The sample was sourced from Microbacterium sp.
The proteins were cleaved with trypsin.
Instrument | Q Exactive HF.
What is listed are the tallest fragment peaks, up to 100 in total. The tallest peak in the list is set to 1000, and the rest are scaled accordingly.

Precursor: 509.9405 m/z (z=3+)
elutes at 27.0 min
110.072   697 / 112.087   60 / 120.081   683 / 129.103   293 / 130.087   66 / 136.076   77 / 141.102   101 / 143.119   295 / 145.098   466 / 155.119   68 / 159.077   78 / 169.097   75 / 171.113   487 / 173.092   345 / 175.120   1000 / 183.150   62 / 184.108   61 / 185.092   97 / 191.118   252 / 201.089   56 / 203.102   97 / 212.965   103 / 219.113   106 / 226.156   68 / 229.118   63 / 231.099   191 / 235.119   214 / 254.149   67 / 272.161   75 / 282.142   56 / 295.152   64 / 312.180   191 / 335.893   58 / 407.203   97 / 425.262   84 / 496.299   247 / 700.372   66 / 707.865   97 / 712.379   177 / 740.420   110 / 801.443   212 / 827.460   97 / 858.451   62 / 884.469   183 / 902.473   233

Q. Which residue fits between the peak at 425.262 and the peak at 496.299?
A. The two peaks differ by 71.037; this matches alanine (A), residue mass 71.037.

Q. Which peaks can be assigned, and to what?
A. 175.120 y1, 312.180 y2, 425.262 y3, 496.299 y4, 740.420 y6, 827.460 y7, 707.865 y13++, 171.113 b2, 272.161 b3, 295.152 y2-NH3, 254.149 b3-H2O, 143.119 a2, 145.098 int. TA-CO, 159.077 int. GT, 173.092 int. TA, 185.092 int. SP, 191.118 int. FA-CO, 219.113 int. FA, 110.072 immonium H, 112.087 immonium R-NH3, 120.081 immonium F

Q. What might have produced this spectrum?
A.
* IGTASDRSPFALHR 0.99

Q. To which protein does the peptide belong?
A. Asparaginase (PWF71_09960, A0AAJ5SJS5, Microbacterium maritypicum), residues 208 to 221 (other genes whose proteins hold it: 2).

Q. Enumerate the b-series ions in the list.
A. b2 and b3.

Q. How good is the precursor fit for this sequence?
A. Taking 509.9391 as the calculated m/z, the error equals +2.8 ppm.

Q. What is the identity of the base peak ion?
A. The ion observed at m/z 175.120 is y1. It represents the last residue (R), charge 1+.